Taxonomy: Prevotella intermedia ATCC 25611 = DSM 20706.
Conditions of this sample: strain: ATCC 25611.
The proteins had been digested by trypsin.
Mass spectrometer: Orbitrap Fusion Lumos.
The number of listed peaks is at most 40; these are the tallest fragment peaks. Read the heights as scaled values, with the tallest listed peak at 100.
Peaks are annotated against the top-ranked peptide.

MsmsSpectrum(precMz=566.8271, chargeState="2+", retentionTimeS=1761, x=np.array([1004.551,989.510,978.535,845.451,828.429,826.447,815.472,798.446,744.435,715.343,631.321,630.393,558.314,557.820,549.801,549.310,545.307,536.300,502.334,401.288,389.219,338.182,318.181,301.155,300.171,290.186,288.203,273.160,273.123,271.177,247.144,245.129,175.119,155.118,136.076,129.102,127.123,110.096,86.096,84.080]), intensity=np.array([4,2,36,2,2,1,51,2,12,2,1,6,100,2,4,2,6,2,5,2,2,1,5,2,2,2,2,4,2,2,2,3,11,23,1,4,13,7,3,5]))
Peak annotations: 175.119 -> y1 +R, 288.203 -> y2 +L, 401.288 -> y3 +L, 502.334 -> y4 +T, 630.393 -> y5 +Q, 744.435 -> y6 +N, 815.472 -> y7 +A, 978.535 -> y8 +Y, 155.118 -> b1 +[Delta:H(2)C(2)]-K, 318.181 -> b2 +Y, 389.219 -> b3 +A, 631.321 -> b5 +NQ, 845.451 -> b7 +TL, 271.177 -> y2-NH3, 798.446 -> y7-NH3, 300.171 -> b2-H2O, 301.155 -> b2-NH3, 715.343 -> b6-NH3, 828.429 -> b7-NH3, 127.123 -> a1, 290.186 -> a2, 557.820 -> p-H2O++, 558.314 -> p-NH3++, 84.080 -> imm K-NH3, 86.096 -> imm L/I, 136.076 -> imm Y
First choice: [Delta:H(2)C(2)]-KYANQTLLR
Estimated confidence: good, 90%
Error: -0.3 ppm; Explained intensity: 87%; Backbone bonds with an ion: 8 of 8; Protein: Fructose-1,6-bisphosphate aldolase, class II (fba, A0A2A6ECV4); Location: 62-70; Organism: Prevotella intermedia; Neutral mass: 1131.640 Da